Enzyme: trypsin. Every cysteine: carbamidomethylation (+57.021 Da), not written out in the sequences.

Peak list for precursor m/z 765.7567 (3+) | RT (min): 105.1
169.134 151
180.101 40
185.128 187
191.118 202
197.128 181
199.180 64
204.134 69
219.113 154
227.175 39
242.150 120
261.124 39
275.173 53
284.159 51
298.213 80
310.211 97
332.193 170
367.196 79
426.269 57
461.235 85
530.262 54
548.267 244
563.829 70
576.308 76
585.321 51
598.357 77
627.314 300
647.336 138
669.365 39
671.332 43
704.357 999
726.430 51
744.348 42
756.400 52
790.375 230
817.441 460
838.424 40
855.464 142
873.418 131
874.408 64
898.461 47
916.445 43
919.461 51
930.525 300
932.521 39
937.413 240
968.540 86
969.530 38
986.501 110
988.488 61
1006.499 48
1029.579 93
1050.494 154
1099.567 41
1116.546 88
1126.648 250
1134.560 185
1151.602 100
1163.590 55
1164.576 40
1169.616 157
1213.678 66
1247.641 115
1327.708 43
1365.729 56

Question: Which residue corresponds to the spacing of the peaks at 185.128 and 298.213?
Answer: For a gap of 113.085, the match is leucine or isoleucine (L/I), with residue mass 113.084.

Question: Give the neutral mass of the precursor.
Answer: First m/z − 1.00728, then × 3: 2294.248 Da.

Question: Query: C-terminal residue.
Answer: That is lysine (K).

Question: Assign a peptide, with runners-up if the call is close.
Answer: AILQTAQELNSPVILGVSEGAGK
Estimated confidence: 99%

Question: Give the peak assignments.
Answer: 169.13 -> int(PV-CO), 185.13 -> b2, 197.13 -> int(PV), 199.18 -> int(IL-CO), 204.13 -> y2, 227.18 -> int(IL), 242.15 -> int(LQ), 275.17 -> y3, 284.16 -> int(SPV), 298.21 -> b3, 310.21 -> int(PVI), 332.19 -> y4, 426.27 -> b4, 461.24 -> y5, 530.26 -> y6-H2O, 548.27 -> y6, 563.83 -> y12 2+, 598.36 -> b6, 647.34 -> y7, 704.36 -> y8, 817.44 -> y9, 838.42 -> b8-NH3, 855.46 -> b8, 930.53 -> y10, 968.54 -> b9, 1126.65 -> y12, 1151.60 -> b11-H2O, 1169.62 -> b11, 1213.68 -> y13, 1327.71 -> y14, 1365.73 -> b13
Likely co-fragmented peptide: AFISIHSYSQLLM(ox)YPYGYK, 3+, precursor 766.38. Ions: 219.11 -> b2, 367.20 -> y3, 627.31 -> y5, 756.40 -> b7, 790.38 -> y6, 919.46 -> b8, 937.41 -> y7, 1006.50 -> b9, 1050.49 -> y8, 1134.56 -> b10, 1247.64 -> b11